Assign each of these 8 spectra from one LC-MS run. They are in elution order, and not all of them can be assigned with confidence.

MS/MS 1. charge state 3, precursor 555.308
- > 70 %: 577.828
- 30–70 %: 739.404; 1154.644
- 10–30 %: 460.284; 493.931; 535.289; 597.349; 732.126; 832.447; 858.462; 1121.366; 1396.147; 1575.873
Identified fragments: 577.828 y10 2+; 597.349 y5; 858.462 y7; 1154.644 y10
Candidate sequences: {"NAPNIPAKNFHALTR": "90%"}
Modified residues: none

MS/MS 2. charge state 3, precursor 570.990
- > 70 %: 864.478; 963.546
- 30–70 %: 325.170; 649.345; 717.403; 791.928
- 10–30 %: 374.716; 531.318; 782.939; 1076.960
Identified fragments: 325.170 b6 2+; 374.716 b7 2+; 531.318 y4; 649.345 b6; 717.403 y5; 791.928 y13 2+; 864.478 y6; 963.546 y7
Candidate sequences: {"KPTANHVVFWVEKR": "90%"}
Modified residues: none

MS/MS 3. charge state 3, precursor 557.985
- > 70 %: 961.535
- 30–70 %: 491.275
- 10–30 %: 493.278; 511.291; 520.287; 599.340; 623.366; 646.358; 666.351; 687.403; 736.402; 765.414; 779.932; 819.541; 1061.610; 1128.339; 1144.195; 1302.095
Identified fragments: 491.275 y13 3+; 511.291 internal PEGKV; 520.287 y14 3+; 623.366 y11 2+; 666.351 y5; 736.402 y13 2+; 765.414 y6; 779.932 y14 2+; 961.535 y8
Candidate sequences: {"ISPEGKVPVVKFDEK": "90%"}
Modified residues: none

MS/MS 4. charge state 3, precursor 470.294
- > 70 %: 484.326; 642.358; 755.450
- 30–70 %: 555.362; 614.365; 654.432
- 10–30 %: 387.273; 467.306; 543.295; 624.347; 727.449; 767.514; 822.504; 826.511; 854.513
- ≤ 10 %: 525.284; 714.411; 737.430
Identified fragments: 387.273 y3; 484.326 y4; 525.284 b5-H2O; 543.295 b5; 555.362 y5; 614.365 a6; 624.347 b6-H2O; 642.358 b6; 654.432 y6; 727.449 a7; 737.430 b7-H2O; 755.450 b7; 767.514 y7; 854.513 b8
Candidate sequences: {"EGRLSVIVAPVLR": "99%"}
Modified residues: none

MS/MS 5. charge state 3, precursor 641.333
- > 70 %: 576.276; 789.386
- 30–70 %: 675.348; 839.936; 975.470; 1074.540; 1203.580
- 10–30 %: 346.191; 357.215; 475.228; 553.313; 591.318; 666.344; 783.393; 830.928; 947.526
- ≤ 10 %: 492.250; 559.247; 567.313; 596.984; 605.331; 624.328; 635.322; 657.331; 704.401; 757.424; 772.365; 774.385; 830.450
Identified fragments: 357.215 b3; 475.228 y4; 492.250 internal SFKE; 559.247 y5-NH3; 567.313 b9 2+; 576.276 y5; 591.318 b5; 624.328 b10 2+; 657.331 y6-H2O; 666.344 y11 2+; 675.348 y6; 772.365 y7-NH3; 774.385 y13-H2O 2+; 783.393 y13 2+; 789.386 y7; 830.450 b7-H2O; 830.928 y14-H2O 2+; 839.936 y14 2+; 947.526 b8; 975.470 y8; 1074.540 y9; 1203.580 y10
Candidate sequences: {"DKLSFKEVWNVTEGNR": "99%"}
Modified residues: none

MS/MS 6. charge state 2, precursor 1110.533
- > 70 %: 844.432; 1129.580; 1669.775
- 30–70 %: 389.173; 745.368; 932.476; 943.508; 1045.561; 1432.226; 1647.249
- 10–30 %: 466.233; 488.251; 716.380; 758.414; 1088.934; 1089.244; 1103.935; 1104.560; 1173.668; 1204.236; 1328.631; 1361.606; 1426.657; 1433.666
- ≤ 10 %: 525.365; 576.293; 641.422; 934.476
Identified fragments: none made
Candidate sequences: no reliable match

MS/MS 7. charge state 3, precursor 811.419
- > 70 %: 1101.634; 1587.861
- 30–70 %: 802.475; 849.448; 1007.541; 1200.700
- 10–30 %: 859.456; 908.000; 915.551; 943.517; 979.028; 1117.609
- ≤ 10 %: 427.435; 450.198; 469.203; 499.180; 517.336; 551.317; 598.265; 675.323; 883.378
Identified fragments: 517.336 y4; 551.317 y9 2+; 802.475 y7; 849.448 y15-H2O 2+; 908.000 y16 2+; 915.551 y8; 943.517 y17 2+; 979.028 y18 2+; 1007.541 y19 2+; 1101.634 y9; 1200.700 y10; 1587.861 y14
Candidate sequences: {"MSAEGAAVQGSGWVWLGLDKELK": "90%"}
Modified residues: none

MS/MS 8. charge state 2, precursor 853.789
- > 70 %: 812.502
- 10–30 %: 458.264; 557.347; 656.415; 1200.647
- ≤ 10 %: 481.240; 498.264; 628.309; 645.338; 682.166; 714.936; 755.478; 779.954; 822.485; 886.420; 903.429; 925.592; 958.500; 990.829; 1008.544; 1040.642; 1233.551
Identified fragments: none made
Candidate sequences: no confident match

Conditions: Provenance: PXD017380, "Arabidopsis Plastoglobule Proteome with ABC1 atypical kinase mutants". Source organism: Arabidopsis thaliana. Sample conditions: strain: Col-0; time: 2.5 weeks growth; medium: soil, 16 hour photoperiod. The digesting enzyme was trypsin. MS used: Q Exactive.